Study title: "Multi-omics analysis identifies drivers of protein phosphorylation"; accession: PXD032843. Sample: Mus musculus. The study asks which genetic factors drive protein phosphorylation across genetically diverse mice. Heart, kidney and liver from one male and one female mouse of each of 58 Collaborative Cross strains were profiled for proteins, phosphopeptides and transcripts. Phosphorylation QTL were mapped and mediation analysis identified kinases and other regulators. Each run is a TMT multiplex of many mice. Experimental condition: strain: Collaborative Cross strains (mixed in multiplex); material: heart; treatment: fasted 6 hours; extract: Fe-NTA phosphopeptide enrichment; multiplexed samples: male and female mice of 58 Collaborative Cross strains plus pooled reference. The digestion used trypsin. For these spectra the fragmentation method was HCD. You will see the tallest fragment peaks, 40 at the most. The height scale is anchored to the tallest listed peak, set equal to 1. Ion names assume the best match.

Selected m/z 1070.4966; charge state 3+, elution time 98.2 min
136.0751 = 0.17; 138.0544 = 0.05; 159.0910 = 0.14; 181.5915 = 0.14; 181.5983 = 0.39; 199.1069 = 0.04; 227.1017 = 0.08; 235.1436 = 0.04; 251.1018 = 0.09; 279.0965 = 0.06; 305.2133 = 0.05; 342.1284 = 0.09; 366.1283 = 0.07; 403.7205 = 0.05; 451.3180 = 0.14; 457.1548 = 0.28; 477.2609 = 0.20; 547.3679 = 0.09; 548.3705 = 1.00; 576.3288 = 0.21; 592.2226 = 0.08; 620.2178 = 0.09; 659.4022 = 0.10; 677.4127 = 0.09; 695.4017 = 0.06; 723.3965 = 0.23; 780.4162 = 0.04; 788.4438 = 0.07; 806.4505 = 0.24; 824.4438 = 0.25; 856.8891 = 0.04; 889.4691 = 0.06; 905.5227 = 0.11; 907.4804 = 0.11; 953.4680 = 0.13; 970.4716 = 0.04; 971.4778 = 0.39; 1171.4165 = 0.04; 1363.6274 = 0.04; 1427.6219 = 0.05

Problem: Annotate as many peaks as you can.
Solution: 136.0751 -> imm. Y | 159.0910 -> imm. W | 199.1069 -> internal PE-CO | 227.1017 -> internal PE | 251.1018 -> internal SY | 279.0965 -> internal DY | 305.2133 -> intact tag | 342.1284 -> internal PED | 366.1283 -> internal SYD | 451.3180 -> y1 | 457.1548 -> internal PEDD | 477.2609 -> b2 | 548.3705 -> y2 | 576.3288 -> b3 | 620.2178 -> internal PEDDY | 659.4022 -> y3-H2O | 677.4127 -> y3 | 695.4017 -> a4 | 723.3965 -> b4 | 788.4438 -> y4-H2O | 806.4505 -> y4 | 824.4438 -> b5 | 905.5227 -> y5 | 907.4804 -> b6-CH4SO | 953.4680 -> b6-H2O | 971.4778 -> b6 | 1363.6274 -> b10-CH4SO | 1427.6219 -> b10

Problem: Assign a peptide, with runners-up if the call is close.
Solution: {"[TMTpro]-GDVFTM[Oxidation]PEDDYWSYDYVEEPK[TMTpro]": 0.99}

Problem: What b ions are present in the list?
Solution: b2, b3, b4, b5, b6 and b10.

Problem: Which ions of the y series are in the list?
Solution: y1, y2, y3, y4 and y5.

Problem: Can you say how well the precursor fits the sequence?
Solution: The m/z calculates to 1070.4979, so the error is -1.3 ppm.

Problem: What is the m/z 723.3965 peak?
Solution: m/z 723.3965 is due to b4, that is, the first 4 residues (GDVF), charge 1+.